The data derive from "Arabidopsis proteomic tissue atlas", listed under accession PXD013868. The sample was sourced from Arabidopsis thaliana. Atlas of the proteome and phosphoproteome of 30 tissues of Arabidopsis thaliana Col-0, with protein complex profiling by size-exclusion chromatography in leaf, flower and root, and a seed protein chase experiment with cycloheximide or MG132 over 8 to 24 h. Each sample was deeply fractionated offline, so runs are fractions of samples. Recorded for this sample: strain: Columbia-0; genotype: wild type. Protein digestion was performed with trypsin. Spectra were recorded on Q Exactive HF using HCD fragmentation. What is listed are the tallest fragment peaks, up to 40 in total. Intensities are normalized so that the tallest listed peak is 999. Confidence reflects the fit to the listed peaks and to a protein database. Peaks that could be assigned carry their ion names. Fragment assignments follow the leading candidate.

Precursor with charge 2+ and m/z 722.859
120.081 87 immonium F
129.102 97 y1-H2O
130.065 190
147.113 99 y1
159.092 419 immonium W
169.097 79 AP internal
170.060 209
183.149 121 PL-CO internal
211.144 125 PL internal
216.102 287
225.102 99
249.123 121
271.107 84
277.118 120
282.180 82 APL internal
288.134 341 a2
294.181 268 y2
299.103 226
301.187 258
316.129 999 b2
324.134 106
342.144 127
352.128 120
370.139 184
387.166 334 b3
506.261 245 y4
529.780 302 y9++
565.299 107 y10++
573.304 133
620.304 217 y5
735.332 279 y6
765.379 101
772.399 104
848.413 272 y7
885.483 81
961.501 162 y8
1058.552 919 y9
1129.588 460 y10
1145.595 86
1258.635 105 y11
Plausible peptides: {"WEAPLIDNPDFK": "99%"}
Chemical formula: C68H97N15O20 | Theoretical neutral mass: 1443.7034 Da | Matched intensity: 70% | Backbone bonds with an ion: 10 of 11 | Neutral mass: 1443.703 Da